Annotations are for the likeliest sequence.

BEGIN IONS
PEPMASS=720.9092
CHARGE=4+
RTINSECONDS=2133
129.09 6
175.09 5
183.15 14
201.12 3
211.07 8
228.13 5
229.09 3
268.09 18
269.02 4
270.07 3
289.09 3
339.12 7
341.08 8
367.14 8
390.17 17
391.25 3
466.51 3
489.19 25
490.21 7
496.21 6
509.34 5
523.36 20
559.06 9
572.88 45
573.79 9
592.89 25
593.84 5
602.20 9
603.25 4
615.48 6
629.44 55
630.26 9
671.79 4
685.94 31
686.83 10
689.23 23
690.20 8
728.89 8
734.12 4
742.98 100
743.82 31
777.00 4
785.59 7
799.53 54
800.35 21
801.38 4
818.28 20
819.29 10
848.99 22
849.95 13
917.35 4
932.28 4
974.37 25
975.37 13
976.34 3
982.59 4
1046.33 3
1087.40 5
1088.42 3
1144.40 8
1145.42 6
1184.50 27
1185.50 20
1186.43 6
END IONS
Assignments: y1 175.09, b3 270.07, y2 289.09, y3 390.17, y3 13C 391.25, y4 489.19, y4 13C 490.21, b9(2+) 523.36, b10(2+) 572.88, y11(2+) or b16-18(3+) 592.89, y5 602.20, y5 13C 603.25, b11(2+) 629.44, b12(2+) 685.94, y6 689.23, y6 13C 690.20, b13(2+) 742.98, b14(2+) 799.53, y7 818.28, y7 13C 819.29, b15(2+) 848.99, y8 917.35, b8 932.28, y9 974.37, y9 13C 975.37, b18(2+) 982.59, b10 1144.40, b10 13C 1145.42, y11 1184.50, y11 13C 1185.50
Best hit: GLVIDHC(+57.02)HLVILNIVPLGVESLVTNR
Match probability: 0.99
Chemical formula: C129H218N36O36S; Calculated mass: 2879.6055 Da; Precursor mass error: +0.8 ppm; Matched intensity: 70%; Source protein: Protein asunder (Asun, Q9VEX5); Location: 208-233; Neutral mass: 2879.608 Da; Residues whose order the peaks leave open: G1-V3, I4-H8, P16-L17

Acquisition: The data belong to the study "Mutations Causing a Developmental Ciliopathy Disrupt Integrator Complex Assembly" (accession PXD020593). The study's record names Drosophila melanogaster and Homo sapiens. Peptides were generated by digestion with trypsin. The data come from Orbitrap Fusion. Fragment tolerance: 0.5 m/z.